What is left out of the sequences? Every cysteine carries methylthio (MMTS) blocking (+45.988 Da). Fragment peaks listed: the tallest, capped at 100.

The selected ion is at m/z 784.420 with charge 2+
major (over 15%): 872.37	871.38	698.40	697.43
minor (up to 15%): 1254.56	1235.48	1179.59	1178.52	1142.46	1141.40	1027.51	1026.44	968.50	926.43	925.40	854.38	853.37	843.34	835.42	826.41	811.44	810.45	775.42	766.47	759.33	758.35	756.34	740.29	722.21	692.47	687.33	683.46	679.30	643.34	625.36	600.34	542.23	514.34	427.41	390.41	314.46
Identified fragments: 697.43 is y7 | 871.38 is b8 | 698.40 is y7 isotope | 872.37 is b8 isotope | 853.37 is b8-H2O | 758.35 is b7 | 810.45 is y8 | 775.42 is prec-H2O^2 | 1026.44 is y10 | 390.41 is y4 | 925.40 is y9 | 740.29 is b7-H2O | 1141.40 is y11 | 1178.52 is b11 | 643.34 is b6 | 854.38 is b8-H2O isotope | 843.34 is a8 | 542.23 is b5 | 600.34 is y6 | 759.33 is b7 isotope | 692.47 is y13^2 | 683.46 is y13-H2O^2 | 679.30 is y7-H2O | 811.44 is y8 isotope | 1179.59 is b11 isotope | 1027.51 is y10 isotope | 1142.46 is y11 isotope | 968.50 is b9 | 926.43 is y9 isotope
Hits:
1. ALELDTDIPPLGGTR (0.99)
Molecular formula: C68H114N18O24 | Share of listed intensity explained: 95% | Backbone bonds with an ion: 8 of 14 | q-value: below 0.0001 | Protein match: Peroxiredoxin-5 (BEMITA_LOCUS13945, A0A9P0AQ96) | Precursor neutral mass: 1566.825 Da

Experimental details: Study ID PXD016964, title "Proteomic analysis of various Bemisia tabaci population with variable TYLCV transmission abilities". Taxon: Bemisia tabaci. The sample: material: whole adult insects; medium: cotton seedlings. Protease used: trypsin. These spectra were measured on LTQ Orbitrap Velos. Expect fragment mass errors of up to 0.5 m/z.